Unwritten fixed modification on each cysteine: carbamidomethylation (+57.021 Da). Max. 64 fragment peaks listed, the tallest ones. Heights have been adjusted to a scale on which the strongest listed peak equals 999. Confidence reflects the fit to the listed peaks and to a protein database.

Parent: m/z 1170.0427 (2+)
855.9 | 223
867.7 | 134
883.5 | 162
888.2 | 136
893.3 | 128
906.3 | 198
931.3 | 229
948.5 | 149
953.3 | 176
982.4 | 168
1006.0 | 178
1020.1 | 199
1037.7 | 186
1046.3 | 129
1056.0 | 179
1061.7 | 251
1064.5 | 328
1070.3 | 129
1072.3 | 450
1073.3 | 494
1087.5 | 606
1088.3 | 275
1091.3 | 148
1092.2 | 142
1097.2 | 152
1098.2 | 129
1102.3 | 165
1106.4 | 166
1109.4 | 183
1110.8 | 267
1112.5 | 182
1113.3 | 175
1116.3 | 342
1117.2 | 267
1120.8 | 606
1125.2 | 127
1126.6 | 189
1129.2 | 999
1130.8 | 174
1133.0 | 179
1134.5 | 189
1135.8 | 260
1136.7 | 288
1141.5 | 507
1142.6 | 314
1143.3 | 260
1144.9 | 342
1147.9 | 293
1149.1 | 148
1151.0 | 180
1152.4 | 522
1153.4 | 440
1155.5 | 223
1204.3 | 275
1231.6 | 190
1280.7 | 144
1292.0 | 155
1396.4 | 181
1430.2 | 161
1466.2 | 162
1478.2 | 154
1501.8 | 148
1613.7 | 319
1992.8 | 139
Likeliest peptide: NYGFEEVNHQMAEQLAMISK - very likely
Molecular formula: C101H155N27O33S2; Theoretical neutral mass: 2338.0722 Da; Intensity explained: 10%; Backbone bonds with an ion: 3 of 19; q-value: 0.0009; Observed mass: 2338.071 Da; Stretches of unproven order: N1-N8, H9-M17, I18-S19
Annotated peaks:
b8: 953.3
b17: 1992.8
b19^2: 1097.2
y11-H2O: 1231.6
b9-H2O: 1072.3
b9-NH3: 1073.3

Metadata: Digest: trypsin. The method of fragmentation was CID. Fragment tolerance: 0.5 m/z.